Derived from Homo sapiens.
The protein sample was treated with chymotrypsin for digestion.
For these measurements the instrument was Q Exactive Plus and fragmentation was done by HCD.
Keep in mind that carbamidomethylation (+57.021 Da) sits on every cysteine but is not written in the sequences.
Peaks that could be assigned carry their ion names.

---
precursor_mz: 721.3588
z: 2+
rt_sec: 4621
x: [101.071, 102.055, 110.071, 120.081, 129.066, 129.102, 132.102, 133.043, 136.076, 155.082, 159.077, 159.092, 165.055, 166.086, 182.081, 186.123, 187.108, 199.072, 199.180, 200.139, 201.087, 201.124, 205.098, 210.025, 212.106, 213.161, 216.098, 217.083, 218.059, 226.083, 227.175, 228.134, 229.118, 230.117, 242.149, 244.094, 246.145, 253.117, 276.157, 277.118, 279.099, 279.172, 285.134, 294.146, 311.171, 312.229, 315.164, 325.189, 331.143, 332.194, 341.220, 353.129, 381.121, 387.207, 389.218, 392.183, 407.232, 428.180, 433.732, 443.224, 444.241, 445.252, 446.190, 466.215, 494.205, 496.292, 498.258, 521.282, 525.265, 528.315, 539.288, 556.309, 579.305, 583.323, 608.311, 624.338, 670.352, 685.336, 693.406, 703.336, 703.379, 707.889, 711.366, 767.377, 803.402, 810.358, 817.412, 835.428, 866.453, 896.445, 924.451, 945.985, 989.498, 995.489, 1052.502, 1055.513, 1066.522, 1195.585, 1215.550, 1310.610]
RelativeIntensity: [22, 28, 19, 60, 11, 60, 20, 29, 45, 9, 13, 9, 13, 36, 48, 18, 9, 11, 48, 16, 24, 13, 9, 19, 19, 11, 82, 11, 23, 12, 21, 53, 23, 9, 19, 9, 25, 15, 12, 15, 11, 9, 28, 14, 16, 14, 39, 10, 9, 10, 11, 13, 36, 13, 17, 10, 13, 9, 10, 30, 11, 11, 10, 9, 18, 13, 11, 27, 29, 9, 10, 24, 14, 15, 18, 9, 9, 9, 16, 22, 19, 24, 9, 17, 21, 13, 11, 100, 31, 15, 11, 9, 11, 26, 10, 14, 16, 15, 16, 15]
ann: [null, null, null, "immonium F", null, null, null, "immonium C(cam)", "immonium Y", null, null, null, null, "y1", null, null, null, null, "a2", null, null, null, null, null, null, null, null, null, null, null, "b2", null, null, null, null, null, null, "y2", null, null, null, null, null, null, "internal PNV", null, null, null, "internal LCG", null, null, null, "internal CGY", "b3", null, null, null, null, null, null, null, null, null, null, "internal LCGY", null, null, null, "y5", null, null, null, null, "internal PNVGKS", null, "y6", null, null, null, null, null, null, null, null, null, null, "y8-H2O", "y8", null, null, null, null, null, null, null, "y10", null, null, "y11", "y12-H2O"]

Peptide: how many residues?
It has 13 residues.

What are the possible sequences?
LLCGYPNVGKSSF 0.99

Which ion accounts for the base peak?
Ion y8 is the peak at m/z 835.428: the last 8 residues (PNVGKSSF), charge 1+.

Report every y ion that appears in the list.
y1, y2, y5, y6, y8, y10 and y11.

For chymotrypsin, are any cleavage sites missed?
missed=2; after L1 and L2.